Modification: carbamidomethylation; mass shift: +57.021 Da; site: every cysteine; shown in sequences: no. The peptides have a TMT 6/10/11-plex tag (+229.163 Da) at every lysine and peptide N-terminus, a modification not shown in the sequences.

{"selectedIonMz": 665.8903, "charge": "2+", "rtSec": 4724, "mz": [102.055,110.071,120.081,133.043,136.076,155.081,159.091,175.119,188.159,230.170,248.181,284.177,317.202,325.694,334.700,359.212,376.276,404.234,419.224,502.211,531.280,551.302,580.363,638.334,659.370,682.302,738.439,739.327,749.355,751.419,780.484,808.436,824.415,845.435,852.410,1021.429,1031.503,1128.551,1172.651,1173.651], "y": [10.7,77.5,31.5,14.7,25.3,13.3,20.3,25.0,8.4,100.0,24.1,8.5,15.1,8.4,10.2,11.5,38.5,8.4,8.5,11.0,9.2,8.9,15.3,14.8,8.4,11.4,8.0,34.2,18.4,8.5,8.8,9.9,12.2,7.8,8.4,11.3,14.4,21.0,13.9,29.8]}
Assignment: SSFSLGFK, high
Chemical formula: C57[13C]8H101N11[15N]2O16
Backbone bonds with an ion: 7 of 7
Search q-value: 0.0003
Taxon: Bos taurus
Precursor neutral mass: 1329.766 Da
Stretches of unproven order: none
Peaks accounted for: 376.276 y1, 580.363 y3, 780.484 y5, 317.202 b1, 404.234 b2, 551.302 b3, 638.334 b4, 751.419 b5, 808.436 b6, 120.081 immonium F, 230.170 tag ion

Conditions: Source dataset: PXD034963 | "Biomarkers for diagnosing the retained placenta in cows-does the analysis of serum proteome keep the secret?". Organism(s): Bos taurus. The sample: material: serum; time: 12-24 h after calving; mixed groups: retained placenta and physiologic puerperium samples plus pooled internal standard. The proteins were cleaved with trypsin. Measured on Q Exactive.